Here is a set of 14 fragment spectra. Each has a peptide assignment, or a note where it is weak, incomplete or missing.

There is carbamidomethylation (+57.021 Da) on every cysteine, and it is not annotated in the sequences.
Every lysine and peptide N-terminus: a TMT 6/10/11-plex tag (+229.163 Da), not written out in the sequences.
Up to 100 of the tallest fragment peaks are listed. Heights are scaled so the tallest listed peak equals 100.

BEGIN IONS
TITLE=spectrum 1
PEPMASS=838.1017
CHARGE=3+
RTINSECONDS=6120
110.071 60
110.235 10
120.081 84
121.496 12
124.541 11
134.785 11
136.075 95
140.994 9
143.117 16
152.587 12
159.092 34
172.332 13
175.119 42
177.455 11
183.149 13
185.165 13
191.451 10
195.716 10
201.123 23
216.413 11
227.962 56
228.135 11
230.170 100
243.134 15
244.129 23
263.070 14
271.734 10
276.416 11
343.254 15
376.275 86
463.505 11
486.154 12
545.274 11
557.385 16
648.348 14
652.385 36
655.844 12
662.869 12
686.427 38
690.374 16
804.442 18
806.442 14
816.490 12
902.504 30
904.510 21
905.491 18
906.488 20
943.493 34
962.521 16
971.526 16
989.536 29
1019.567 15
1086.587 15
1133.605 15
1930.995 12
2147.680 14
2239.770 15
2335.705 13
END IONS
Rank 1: ILTETDSLEM(+15.99)DLTGVMTLQR at M+1
Reliability: very strong, 99%
Matched intensity: 28%; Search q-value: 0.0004
Peak annotations:
| m/z | ion |
|---|---|
| 175.119 | y1 |
| 230.170 | cleaved tag |
| 343.254 | b1 |
| 557.385 | b3 |
| 648.348 | y5 |
| 686.427 | b4 |
| 804.442 | y7 |
| 902.504 | b6 |
| 905.491 | y8 |
| 906.488 | y8 isotope |
| 971.526 | b7-H2O |
| 989.536 | b7 |
| 1133.605 | y10 |
| 1930.995 | b16-CH4SO |

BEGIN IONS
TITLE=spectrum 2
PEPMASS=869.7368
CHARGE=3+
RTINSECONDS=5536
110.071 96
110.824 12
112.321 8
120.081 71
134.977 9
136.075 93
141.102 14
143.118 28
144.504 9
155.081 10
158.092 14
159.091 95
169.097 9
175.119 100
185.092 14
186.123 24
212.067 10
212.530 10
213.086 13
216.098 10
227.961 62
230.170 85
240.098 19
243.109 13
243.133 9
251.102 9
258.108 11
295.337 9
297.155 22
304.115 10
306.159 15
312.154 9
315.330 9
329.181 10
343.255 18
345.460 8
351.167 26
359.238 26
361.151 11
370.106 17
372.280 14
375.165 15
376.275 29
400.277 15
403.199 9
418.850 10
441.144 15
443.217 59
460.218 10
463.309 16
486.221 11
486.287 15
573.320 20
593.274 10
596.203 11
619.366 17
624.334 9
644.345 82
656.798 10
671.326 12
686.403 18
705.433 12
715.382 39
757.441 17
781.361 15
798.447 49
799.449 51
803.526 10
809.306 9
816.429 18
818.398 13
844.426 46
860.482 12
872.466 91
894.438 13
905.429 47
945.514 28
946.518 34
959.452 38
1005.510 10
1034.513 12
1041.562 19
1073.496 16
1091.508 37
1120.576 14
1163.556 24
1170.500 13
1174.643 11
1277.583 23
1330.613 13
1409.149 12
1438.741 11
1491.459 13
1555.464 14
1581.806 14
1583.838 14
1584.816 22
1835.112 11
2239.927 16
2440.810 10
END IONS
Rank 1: GIEDAEDNQQWWSFLDHMR at M+1
Reliability: very strong, 98%
Matched intensity: 40%; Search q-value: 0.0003
Peak annotations:
| m/z | ion |
|---|---|
| 110.071 | imm. H |
| 120.081 | imm. F |
| 158.092 | y1-NH3 |
| 159.091 | imm. W |
| 175.119 | y1 |
| 230.170 | cleaved tag |
| 306.159 | y2 |
| 372.280 | a2 |
| 400.277 | b2 |
| 443.217 | y3 |
| 644.345 | b4 |
| 671.326 | y5 |
| 715.382 | b5 |
| 816.429 | a6 |
| 818.398 | y6 |
| 844.426 | b6 |
| 905.429 | y7 |
| 959.452 | b7 |
| 1073.496 | b8 |
| 1091.508 | y8 |
| 1277.583 | y9 |

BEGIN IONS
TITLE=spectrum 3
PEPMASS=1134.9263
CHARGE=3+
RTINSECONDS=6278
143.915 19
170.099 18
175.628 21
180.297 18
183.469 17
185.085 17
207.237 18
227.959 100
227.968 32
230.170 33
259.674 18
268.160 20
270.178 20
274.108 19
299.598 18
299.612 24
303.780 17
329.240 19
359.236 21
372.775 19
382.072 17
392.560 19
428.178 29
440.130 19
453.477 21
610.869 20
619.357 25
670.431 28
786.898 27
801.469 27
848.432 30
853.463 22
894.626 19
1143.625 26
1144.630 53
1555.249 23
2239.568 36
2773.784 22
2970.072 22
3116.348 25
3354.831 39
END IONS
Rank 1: VIVEMLNDPSNELELTENALVNDGDAK at M+2
Reliability: weak, 60%
Peak annotations:
| m/z | ion |
|---|---|
| 230.170 | cleaved tag |
| 329.240 | b1 |
| 619.357 | y4 |
| 670.431 | b4 |
| 801.469 | b5 |
| 848.432 | y6 |
| 1143.625 | b8 |
| 1144.630 | b8 isotope |

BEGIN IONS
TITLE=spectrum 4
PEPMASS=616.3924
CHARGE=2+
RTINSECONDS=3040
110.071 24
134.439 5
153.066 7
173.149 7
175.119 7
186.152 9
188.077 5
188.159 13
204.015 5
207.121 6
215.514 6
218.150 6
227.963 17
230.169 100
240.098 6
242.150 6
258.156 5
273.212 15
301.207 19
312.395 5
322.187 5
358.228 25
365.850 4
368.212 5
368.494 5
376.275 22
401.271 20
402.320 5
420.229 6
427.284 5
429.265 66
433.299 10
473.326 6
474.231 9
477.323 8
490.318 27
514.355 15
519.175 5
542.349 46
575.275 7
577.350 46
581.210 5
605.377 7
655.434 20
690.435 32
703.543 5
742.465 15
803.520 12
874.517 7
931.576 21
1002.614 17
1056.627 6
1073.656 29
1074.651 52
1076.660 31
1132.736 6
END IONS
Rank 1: AGAIISGGK
Reliability: very strong, 99%
Matched intensity: 58%; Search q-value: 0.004
Peak annotations:
| m/z | ion |
|---|---|
| 230.169 | cleaved tag |
| 242.150 | GAI internal |
| 273.212 | a1 |
| 301.207 | b1 |
| 358.228 | b2 |
| 376.275 | y1 |
| 401.271 | a3 |
| 429.265 | b3 |
| 433.299 | y2 |
| 490.318 | y3 |
| 514.355 | a4 |
| 542.349 | b4 |
| 577.350 | y4 |
| 655.434 | b5 |
| 690.435 | y5 |
| 742.465 | b6 |
| 803.520 | y6 |
| 931.576 | y8 |

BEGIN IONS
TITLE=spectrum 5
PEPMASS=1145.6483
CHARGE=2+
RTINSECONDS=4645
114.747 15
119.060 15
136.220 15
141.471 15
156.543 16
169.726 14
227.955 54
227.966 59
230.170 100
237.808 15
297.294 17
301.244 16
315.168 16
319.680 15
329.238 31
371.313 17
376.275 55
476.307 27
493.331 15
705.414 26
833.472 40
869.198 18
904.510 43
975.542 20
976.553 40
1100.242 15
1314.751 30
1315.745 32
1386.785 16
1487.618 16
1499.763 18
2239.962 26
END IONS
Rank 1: VFQTQAAPTGLNEVLDK at M+1
Reliability: strong, 90%
Matched intensity: 53%; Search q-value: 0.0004
Peak annotations:
| m/z | ion |
|---|---|
| 230.170 | cleaved tag |
| 301.244 | a1 |
| 329.238 | b1 |
| 376.275 | y1 |
| 476.307 | b2 |
| 705.414 | b4 |
| 833.472 | b5 |
| 904.510 | b6 |
| 975.542 | b7 |
| 976.553 | b7 isotope |
| 1314.751 | y10 |
| 1315.745 | y10 isotope |

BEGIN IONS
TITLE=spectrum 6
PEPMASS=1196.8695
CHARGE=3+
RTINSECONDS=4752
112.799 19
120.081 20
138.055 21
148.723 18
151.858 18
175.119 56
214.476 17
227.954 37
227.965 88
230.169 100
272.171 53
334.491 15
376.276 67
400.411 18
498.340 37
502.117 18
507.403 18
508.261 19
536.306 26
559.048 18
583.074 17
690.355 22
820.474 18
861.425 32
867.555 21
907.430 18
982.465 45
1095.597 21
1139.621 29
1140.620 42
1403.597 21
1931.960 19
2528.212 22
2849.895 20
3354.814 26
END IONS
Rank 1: SSGGTAGNSPDNEDDDGGAAGEEEPINMADLLPR at M+1
Reliability: weak, 60%
Peak annotations:
| m/z | ion |
|---|---|
| 175.119 | y1 |
| 230.169 | cleaved tag |
| 272.171 | y2 |
| 498.340 | y4 |
| 690.355 | b6 |
| 861.425 | b8 |
| 1139.621 | y10 |
| 1140.620 | y10 isotope |

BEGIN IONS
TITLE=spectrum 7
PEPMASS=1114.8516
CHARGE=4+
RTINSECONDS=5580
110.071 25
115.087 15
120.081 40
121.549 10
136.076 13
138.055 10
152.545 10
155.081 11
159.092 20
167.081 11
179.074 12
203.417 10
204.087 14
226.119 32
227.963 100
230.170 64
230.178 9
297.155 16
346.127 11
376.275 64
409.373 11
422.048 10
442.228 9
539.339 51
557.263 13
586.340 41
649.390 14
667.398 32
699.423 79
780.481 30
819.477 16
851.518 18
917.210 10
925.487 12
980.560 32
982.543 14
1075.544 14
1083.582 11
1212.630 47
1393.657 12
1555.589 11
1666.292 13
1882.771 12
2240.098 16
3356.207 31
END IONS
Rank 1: LNEIPGETEPQAPLKELNEEELEAETLEALQYK at M+1
Reliability: strong, 85%
Matched intensity: 55%; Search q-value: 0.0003
Peak annotations:
| m/z | ion |
|---|---|
| 136.076 | imm. Y |
| 155.081 | PG internal |
| 226.119 | PQ internal |
| 230.170 | cleaved tag |
| 297.155 | PQA internal |
| 376.275 | y1 |
| 442.228 | EALQ internal |
| 539.339 | y2 |
| 586.340 | b3 |
| 649.390 | y3-H2O |
| 667.398 | y3 |
| 699.423 | b4 |
| 780.481 | y4 |
| 851.518 | y5 |
| 980.560 | y6 |
| 982.543 | b7 |
| 1083.582 | b8 |
| 1212.630 | b9 |

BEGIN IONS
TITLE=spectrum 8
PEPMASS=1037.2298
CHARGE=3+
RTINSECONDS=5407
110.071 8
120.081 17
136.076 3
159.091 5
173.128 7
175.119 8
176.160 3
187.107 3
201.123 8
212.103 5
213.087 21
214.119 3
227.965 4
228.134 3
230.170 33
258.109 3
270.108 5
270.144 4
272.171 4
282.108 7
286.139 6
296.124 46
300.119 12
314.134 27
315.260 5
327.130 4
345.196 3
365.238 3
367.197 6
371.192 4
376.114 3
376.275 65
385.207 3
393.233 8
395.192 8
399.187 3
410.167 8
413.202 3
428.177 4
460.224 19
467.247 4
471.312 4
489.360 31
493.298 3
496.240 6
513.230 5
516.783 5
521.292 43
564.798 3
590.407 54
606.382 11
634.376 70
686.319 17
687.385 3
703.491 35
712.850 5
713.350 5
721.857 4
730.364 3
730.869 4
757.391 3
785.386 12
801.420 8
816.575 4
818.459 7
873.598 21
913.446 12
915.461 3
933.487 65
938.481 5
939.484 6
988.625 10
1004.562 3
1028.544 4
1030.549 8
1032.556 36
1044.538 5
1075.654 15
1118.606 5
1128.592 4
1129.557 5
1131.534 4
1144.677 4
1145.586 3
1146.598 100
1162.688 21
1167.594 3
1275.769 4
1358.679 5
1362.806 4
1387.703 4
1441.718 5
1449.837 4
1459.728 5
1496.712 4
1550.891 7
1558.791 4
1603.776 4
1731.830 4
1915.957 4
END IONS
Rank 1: YQLPSDVNPDTVTSSLSSDGLLTIK at M+1
Reliability: very strong, 99%
Matched intensity: 75%; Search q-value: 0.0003
Peak annotations:
| m/z | ion |
|---|---|
| 136.076 | imm. Y |
| 173.128 | TV-CO internal |
| 201.123 | TV internal |
| 212.103 | NP internal |
| 213.087 | PD internal |
| 214.119 | VN internal |
| 230.170 | cleaved tag |
| 282.108 | PSD-H2O internal |
| 286.139 | DGL internal |
| 296.124 | PDT-H2O internal |
| 300.119 | PSD internal |
| 314.134 | PDT internal |
| 327.130 | NPD internal |
| 365.238 | a1 |
| 376.275 | y1 |
| 393.233 | b1 |
| 399.187 | PSDV internal |
| 413.202 | LPSD internal |
| 428.177 | NPDT internal |
| 489.360 | y2 |
| 493.298 | a2 |
| 513.230 | PSDVN internal |
| 521.292 | b2 |
| 590.407 | y3 |
| 606.382 | a3 |
| 634.376 | b3 |
| 703.491 | y4 |
| 816.575 | y5 |
| 818.459 | b5 |
| 873.598 | y6 |
| 933.487 | b6 |
| 988.625 | y7 |
| 1004.562 | a7 |
| 1030.549 | y18-NH3 2+ |
| 1032.556 | b7 |
| 1075.654 | y8 |
| 1118.606 | a8 |
| 1128.592 | b8-H2O |
| 1144.677 | y9-H2O |
| 1146.598 | b8 |
| 1162.688 | y9 |
| 1275.769 | y10 |
| 1358.679 | b10 |
| 1362.806 | y11 |
| 1441.718 | b11-H2O |
| 1449.837 | y12 |
| 1459.728 | b11 |
| 1550.891 | y13 |
| 1558.791 | b12 |

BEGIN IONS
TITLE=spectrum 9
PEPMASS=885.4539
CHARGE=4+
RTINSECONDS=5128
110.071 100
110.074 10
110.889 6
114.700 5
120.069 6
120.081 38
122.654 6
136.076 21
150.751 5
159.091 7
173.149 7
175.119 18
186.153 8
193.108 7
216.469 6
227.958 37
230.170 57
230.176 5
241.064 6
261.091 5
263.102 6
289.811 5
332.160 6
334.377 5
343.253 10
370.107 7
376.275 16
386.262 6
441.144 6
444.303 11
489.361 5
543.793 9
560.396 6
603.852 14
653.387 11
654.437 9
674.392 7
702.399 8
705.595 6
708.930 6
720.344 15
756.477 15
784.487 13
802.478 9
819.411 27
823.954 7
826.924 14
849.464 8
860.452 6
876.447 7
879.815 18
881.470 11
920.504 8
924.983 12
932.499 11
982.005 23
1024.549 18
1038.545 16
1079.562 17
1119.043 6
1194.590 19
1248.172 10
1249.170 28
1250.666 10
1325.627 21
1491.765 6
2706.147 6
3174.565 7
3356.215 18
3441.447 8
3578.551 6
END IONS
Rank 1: ITPLEFEKDDDSNLHMDFIVACSNLR at M+1
Reliability: very strong, 99%
Matched intensity: 47%; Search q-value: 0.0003
Peak annotations:
| m/z | ion |
|---|---|
| 110.071 | imm. H |
| 120.081 | imm. F |
| 175.119 | y1 |
| 230.170 | cleaved tag |
| 263.102 | DF internal |
| 343.253 | b1 |
| 444.303 | b2 |
| 654.437 | b4 |
| 708.930 | b8 2+ |
| 720.344 | y6 |
| 819.411 | y7 |
| 823.954 | b10 2+ |
| 881.470 | b11 2+ |
| 924.983 | b12 2+ |
| 932.499 | y8 |
| 982.005 | b13 2+ |
| 1038.545 | b14 2+ |
| 1079.562 | y9 |
| 1194.590 | y10 |
| 1325.627 | y11 |

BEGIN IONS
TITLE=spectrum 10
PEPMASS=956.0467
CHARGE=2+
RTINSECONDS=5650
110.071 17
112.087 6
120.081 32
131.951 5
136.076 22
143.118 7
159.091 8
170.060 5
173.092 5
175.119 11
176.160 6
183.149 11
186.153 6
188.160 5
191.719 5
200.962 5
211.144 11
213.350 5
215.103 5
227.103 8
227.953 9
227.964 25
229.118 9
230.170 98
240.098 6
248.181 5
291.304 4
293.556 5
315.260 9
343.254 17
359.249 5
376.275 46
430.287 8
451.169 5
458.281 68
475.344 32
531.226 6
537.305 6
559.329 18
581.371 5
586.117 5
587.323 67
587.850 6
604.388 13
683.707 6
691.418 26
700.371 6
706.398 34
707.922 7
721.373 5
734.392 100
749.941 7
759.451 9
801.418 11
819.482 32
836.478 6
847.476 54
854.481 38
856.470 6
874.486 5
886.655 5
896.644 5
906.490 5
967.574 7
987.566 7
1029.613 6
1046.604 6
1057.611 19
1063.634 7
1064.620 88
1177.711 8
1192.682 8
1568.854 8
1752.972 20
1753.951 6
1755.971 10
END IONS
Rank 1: LDEFLPIYSQ(+0.98)VK
Reliability: very strong, 99%
Matched intensity: 73%; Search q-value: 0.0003
Peak annotations:
| m/z | ion |
|---|---|
| 120.081 | imm. F |
| 136.076 | imm. Y |
| 183.149 | LP-CO internal |
| 211.144 | LP internal |
| 229.118 | Q(+0.98)V internal |
| 230.170 | cleaved tag |
| 315.260 | a1 |
| 343.254 | b1 |
| 359.249 | y1-NH3 |
| 376.275 | y1 |
| 430.287 | a2 |
| 458.281 | b2 |
| 475.344 | y2 |
| 559.329 | a3 |
| 587.323 | b3 |
| 604.388 | y3 |
| 691.418 | y4 |
| 706.398 | a4 |
| 734.392 | b4 |
| 819.482 | a5 |
| 836.478 | y5-H2O |
| 847.476 | b5 |
| 854.481 | y5 |
| 967.574 | y6 |
| 1029.613 | a7 |
| 1046.604 | y7-H2O |
| 1057.611 | b7 |
| 1064.620 | y7 |
| 1177.711 | y8 |
| 1568.854 | y11 |

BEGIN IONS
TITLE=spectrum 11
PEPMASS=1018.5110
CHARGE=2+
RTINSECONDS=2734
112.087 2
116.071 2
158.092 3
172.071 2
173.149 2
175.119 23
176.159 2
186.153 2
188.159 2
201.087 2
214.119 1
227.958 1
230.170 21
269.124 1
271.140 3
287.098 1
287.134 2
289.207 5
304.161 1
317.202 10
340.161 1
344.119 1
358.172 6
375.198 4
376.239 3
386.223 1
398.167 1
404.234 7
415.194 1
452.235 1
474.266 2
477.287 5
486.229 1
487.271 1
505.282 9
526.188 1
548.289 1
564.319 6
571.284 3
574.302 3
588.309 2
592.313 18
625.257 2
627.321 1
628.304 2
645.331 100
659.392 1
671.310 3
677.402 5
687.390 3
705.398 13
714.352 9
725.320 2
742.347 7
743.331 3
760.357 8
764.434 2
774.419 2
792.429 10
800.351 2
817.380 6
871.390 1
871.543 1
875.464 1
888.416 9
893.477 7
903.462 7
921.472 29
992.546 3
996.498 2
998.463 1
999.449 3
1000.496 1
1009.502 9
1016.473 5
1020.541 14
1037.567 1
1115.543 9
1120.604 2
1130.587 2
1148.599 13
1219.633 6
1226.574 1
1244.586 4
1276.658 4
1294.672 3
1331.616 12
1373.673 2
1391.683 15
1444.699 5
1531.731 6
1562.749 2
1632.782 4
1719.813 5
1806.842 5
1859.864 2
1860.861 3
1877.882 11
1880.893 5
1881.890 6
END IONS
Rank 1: SSTSLSEVQAGN(+0.98)GNVAER
Reliability: very strong, 99%
Matched intensity: 86%; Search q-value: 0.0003
Peak annotations:
| m/z | ion |
|---|---|
| 112.087 | imm. R-NH3 |
| 158.092 | y1-NH3 |
| 172.071 | GN internal |
| 175.119 | y1 |
| 201.087 | AE internal |
| 214.119 | NV internal |
| 230.170 | cleaved tag |
| 271.140 | GNV internal |
| 287.098 | N(+0.98)GN internal |
| 287.134 | y2-NH3 |
| 289.207 | a1 |
| 304.161 | y2 |
| 317.202 | b1 |
| 344.119 | GN(+0.98)GN internal |
| 358.172 | y3-NH3 |
| 375.198 | y3 |
| 376.239 | a2 |
| 386.223 | b2-H2O |
| 404.234 | b2 |
| 474.266 | y4 |
| 477.287 | a3 |
| 487.271 | b3-H2O |
| 505.282 | b3 |
| 564.319 | a4 |
| 571.284 | y5-NH3 |
| 574.302 | b4-H2O |
| 588.309 | y5 |
| 592.313 | b4 |
| 627.321 | y6-H2O |
| 628.304 | y6-NH3 |
| 645.331 | y6 |
| 677.402 | a5 |
| 687.390 | b5-H2O |
| 705.398 | b5 |
| 742.347 | y7-H2O |
| 743.331 | y7-NH3 |
| 760.357 | y7 |
| 764.434 | a6 |
| 774.419 | b6-H2O |
| 792.429 | b6 |
| 800.351 | y8-NH3 |
| 817.380 | y8 |
| 871.390 | y9-NH3 |
| 888.416 | y9 |
| 893.477 | a7 |
| 903.462 | b7-H2O |
| 921.472 | b7 |
| 992.546 | a8 |
| 998.463 | y10-H2O |
| 999.449 | y10-NH3 |
| 1009.502 | prec-H2O 2+ |
| 1016.473 | y10 |
| 1020.541 | b8 |
| 1115.543 | y11 |
| 1120.604 | a9 |
| 1130.587 | b9-H2O |
| 1148.599 | b9 |
| 1219.633 | b10 |
| 1226.574 | y12-H2O |
| 1244.586 | y12 |
| 1276.658 | b11 |
| 1331.616 | y13 |
| 1373.673 | b12-H2O |
| 1391.683 | b12 |
| 1444.699 | y14 |
| 1531.731 | y15 |
| 1562.749 | b14 |
| 1632.782 | y16 |
| 1719.813 | y17 |

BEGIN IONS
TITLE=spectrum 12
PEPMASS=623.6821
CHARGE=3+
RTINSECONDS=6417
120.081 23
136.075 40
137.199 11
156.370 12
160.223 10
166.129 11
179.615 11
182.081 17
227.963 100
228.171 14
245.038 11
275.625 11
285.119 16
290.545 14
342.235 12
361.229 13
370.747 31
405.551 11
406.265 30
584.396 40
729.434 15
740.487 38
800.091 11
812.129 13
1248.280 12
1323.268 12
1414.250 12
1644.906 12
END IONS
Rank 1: VLAAVGAAAYGVSQSLY
Reliability: weak, 60%
Peak annotations:
| m/z | ion |
|---|---|
| 136.075 | imm. Y |
| 182.081 | y1 |
| 584.396 | b4 |
| 740.487 | b6 |

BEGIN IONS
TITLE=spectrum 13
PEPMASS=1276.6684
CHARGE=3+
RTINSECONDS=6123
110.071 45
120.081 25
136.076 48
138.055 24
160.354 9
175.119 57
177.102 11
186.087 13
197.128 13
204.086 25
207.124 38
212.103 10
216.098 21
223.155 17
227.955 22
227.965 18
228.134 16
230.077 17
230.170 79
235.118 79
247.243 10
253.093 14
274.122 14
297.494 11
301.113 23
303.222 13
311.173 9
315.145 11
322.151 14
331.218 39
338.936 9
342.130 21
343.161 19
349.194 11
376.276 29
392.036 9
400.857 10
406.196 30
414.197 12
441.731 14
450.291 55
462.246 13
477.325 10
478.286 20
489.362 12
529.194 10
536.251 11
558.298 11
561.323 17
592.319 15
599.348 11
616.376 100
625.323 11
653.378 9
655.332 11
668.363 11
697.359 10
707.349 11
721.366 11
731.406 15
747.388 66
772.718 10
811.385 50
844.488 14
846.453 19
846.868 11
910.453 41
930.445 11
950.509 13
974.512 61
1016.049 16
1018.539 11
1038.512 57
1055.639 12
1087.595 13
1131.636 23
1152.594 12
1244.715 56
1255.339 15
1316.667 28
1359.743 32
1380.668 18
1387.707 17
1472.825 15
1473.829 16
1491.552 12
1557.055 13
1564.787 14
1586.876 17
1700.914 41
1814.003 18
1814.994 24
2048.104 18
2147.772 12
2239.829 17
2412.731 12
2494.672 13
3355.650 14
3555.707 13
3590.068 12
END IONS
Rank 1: TFM(+15.99)ADVQINDALQSPHINNLDLSSLLDNTLLR at M+1
Reliability: very strong, 98%
Matched intensity: 57%; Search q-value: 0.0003
Peak annotations:
| m/z | ion |
|---|---|
| 110.071 | imm. H |
| 120.081 | imm. F |
| 175.119 | y1 |
| 230.170 | cleaved tag |
| 301.113 | NDA internal |
| 303.222 | a1 |
| 322.151 | SPH internal |
| 331.218 | b1 |
| 343.161 | DVQ internal |
| 414.197 | ADVQ internal |
| 450.291 | a2 |
| 462.246 | PHIN internal |
| 478.286 | b2 |
| 561.323 | b3-CH4SO |
| 599.348 | y5-NH3 |
| 616.376 | y5 |
| 625.323 | b3 |
| 731.406 | y6 |
| 747.388 | b5-CH4SO |
| 811.385 | b5 |
| 844.488 | y7 |
| 846.453 | b6-CH4SO |
| 910.453 | b6 |
| 974.512 | b7-CH4SO |
| 1016.049 | y18-NH3 2+ |
| 1038.512 | b7 |
| 1087.595 | b8-CH4SO |
| 1131.636 | y10 |
| 1244.715 | y11 |
| 1316.667 | b10-CH4SO |
| 1359.743 | y12 |
| 1380.668 | b10 |
| 1387.707 | b11-CH4SO |
| 1472.825 | y13 |
| 1473.829 | y13 isotope |
| 1564.787 | b12 |
| 1586.876 | y14 |
| 1700.914 | y15 |
| 1814.003 | y16 |
| 1814.994 | y16 isotope |
| 2048.104 | y18 |

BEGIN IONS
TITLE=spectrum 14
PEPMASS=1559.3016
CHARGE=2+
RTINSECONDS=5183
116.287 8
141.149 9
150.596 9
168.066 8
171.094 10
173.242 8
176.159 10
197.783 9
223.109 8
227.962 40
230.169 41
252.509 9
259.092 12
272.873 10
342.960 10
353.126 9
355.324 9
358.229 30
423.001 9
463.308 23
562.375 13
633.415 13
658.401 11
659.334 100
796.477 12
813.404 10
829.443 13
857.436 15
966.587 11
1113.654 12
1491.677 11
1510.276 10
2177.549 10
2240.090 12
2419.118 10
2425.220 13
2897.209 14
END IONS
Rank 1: QWDPTPISTPACEYQFGLYAVSK at M+1
Reliability: strong, 90%
Matched intensity: 49%; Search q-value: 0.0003
Peak annotations:
| m/z | ion |
|---|---|
| 230.169 | cleaved tag |
| 358.229 | b1 |
| 463.308 | y2 |
| 562.375 | y3 |
| 633.415 | y4 |
| 659.334 | b3 |
| 796.477 | y5 |
| 829.443 | a5 |
| 857.436 | b5 |
| 966.587 | y7 |
| 1113.654 | y8 |

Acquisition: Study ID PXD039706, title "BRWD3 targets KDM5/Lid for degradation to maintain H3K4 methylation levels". Species sampled: Drosophila melanogaster. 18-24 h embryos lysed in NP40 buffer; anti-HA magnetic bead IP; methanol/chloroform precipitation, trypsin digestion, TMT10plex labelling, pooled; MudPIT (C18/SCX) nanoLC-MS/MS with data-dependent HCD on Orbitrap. Recorded for this sample: material: embryos; time: 18-24 h after egg laying; extract: anti-HA immunoprecipitation; mixed conditions: BRWD3-HA IP and Oregon-R control IP, 3 replicates each. Proteins were subjected to digestion with trypsin. Instrument and fragmentation method: Orbitrap Fusion, HCD.